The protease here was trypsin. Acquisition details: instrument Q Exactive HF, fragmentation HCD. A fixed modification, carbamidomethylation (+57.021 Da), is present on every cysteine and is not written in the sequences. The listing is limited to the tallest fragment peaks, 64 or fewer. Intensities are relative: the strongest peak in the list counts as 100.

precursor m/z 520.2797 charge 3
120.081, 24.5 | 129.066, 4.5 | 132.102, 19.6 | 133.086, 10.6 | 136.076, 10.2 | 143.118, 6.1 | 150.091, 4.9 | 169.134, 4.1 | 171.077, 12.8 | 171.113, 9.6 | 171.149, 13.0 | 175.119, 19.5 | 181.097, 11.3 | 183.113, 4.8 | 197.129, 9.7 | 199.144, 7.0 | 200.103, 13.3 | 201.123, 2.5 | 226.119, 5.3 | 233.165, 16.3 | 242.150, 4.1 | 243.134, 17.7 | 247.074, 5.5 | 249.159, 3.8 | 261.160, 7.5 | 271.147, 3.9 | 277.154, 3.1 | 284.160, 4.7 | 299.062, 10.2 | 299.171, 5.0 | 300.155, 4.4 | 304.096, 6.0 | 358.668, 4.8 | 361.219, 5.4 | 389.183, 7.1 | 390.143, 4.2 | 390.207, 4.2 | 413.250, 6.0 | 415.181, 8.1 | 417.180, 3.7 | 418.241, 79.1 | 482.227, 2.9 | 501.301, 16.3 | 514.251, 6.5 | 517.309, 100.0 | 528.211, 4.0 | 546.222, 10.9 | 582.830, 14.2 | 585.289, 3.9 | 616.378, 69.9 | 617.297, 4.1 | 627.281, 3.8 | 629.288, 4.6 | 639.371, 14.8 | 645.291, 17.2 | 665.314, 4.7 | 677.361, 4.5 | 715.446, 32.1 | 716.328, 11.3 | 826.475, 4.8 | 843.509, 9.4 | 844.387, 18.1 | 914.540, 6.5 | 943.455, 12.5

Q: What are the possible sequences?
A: MN(+0.98)GLEVAQVVVGSVR (0.95)

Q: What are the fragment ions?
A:
mz,ion
175.119,y1
361.219,y3
418.241,y4
517.309,y5
616.378,y6
715.446,y7
843.509,y8
914.540,y9
247.074,b2
304.096,b3
417.180,b4
546.222,b5
645.291,b6
716.328,b7
844.387,b8
943.455,b9
826.475,y8-NH3
413.250,y8-H2O 2+
528.211,b5-H2O
627.281,b6-H2O
389.183,a4
617.297,a6
143.118,int. GL-CO
171.113,int. GL
171.149,int. VV-CO
199.144,int. VV
200.103,int. AQ
243.134,int. LE
299.171,int. VAQ
300.155,int. GLE
415.181,int. N(+0.98)GLE

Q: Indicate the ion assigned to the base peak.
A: The peak at m/z 517.309 comes from y5, that is, the last 5 residues (VGSVR), charge 1+.

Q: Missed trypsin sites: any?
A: No missed sites.